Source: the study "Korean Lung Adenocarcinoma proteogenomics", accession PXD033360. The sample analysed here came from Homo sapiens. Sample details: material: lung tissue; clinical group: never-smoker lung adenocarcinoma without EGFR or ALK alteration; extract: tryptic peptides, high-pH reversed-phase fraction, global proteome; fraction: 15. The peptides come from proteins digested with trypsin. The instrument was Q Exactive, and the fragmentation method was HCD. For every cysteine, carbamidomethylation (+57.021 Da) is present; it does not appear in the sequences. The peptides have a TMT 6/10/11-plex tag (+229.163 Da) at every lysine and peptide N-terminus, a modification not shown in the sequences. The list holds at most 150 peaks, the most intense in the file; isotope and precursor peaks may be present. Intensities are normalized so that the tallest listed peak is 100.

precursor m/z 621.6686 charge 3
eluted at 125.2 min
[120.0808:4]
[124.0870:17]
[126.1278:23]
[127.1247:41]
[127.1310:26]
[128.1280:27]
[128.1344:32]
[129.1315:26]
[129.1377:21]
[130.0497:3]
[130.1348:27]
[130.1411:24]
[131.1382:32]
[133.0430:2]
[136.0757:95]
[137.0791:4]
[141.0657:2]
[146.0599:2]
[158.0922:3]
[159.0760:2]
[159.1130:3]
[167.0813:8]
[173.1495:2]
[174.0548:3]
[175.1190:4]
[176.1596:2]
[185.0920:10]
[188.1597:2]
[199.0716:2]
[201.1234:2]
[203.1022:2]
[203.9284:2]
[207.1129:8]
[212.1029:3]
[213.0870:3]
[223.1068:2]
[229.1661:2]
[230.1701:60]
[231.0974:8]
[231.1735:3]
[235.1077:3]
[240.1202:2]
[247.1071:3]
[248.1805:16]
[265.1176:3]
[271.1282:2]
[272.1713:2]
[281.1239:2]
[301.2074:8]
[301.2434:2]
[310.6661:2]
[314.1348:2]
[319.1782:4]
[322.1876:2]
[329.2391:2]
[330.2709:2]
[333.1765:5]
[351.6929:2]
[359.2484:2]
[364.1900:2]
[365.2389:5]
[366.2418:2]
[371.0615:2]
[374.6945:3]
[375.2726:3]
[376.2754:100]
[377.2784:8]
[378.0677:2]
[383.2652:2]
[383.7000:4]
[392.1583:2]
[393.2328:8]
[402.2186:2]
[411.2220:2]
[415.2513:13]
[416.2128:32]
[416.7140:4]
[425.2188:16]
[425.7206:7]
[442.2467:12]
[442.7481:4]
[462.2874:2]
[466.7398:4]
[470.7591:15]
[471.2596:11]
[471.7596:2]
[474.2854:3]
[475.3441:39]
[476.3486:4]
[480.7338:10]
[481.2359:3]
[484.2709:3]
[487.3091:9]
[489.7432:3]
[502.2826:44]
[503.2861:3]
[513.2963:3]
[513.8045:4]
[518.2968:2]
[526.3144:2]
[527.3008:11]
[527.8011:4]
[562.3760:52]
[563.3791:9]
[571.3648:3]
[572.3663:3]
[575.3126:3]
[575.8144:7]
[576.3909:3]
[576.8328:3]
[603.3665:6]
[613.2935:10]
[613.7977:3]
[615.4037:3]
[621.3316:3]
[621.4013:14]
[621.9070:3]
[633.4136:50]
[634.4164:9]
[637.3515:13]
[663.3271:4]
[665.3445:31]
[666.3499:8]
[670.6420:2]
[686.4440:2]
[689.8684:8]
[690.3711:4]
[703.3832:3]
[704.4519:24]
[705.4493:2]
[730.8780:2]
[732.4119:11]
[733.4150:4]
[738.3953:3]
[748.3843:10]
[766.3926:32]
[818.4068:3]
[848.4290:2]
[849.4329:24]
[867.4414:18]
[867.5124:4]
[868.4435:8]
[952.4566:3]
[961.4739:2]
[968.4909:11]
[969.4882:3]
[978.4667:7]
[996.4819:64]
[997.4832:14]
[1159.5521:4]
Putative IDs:
1. ANSYTTEYAASVK, probability 0.99
Modified residues: only the fixed ones
Share of listed intensity explained: 73%
Cleavages seen: 12 of 12
Taxon: Homo sapiens
Neutral mass: 1861.984 Da
Peak annotations:
mz,ion
126.1278,reporter
127.1247,reporter
127.1310,reporter
128.1280,reporter
128.1344,reporter
129.1315,reporter
129.1377,reporter
130.1348,reporter
130.1411,reporter
131.1382,reporter
136.0757,imm. Y
137.0791,imm. Y iso1
141.0657,int(AS-H2O)
159.0760,int(AS)
185.0920,int(TT-H2O)
203.1022,int(TT)
207.1129,int(YA-CO)
213.0870,int(TE-H2O)
230.1701,cleaved tag
231.0974,int(TE)
231.1735,cleaved tag iso1
235.1077,int(YA)
247.1071,int(YT-H2O)
265.1176,int(YT)
301.2074,b1
359.2484,y1-NH3
376.2754,y1
377.2784,y1 iso1
415.2513,b2
474.2854,a3
475.3441,y2
476.3486,y2 iso1
484.2709,b3-H2O
502.2826,b3
503.2861,b3 iso1
562.3760,y3
563.3791,y3 iso1
615.4037,y4-H2O
633.4136,y4
634.4164,y4 iso1
637.3515,a4
665.3445,b4
666.3499,b4 iso1
686.4440,y5-H2O
704.4519,y5
705.4493,y5 iso1
738.3953,a5
748.3843,b5-H2O
766.3926,b5
849.4329,b6-H2O
867.4414,b6
867.5124,y6
868.4435,b6 iso1
968.4909,a7
969.4882,a7 iso1
978.4667,b7-H2O
996.4819,b7
997.4832,b7 iso1
1159.5521,b8